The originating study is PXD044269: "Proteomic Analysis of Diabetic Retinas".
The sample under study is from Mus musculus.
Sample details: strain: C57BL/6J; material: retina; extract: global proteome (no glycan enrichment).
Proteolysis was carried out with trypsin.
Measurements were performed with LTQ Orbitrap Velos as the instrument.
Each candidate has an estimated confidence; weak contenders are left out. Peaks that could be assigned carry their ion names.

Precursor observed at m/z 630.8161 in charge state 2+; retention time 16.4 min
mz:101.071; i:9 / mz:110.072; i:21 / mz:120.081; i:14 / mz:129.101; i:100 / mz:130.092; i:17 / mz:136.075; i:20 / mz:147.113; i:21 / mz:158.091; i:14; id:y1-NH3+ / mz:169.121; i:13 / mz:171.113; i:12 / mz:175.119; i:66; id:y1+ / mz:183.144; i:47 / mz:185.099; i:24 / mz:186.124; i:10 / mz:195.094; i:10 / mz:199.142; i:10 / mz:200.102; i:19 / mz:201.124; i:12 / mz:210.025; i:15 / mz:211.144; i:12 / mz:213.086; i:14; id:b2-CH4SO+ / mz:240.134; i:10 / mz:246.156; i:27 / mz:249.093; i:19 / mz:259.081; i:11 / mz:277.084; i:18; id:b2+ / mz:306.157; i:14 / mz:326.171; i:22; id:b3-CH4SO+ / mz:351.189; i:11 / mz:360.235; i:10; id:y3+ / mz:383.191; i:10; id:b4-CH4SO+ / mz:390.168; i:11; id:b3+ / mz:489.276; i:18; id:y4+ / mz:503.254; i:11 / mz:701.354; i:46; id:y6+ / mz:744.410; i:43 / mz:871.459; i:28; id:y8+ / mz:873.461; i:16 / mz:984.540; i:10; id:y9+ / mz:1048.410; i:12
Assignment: M(ox)EIGLPDEKGR
Confidence: very strong, 99%
Mods: oxidation on M1 | Chemical formula: C52H89N15O19S | Monoisotopic mass: 1259.6180 Da | Explained intensity: 32% | Precursor neutral mass: 1259.618 Da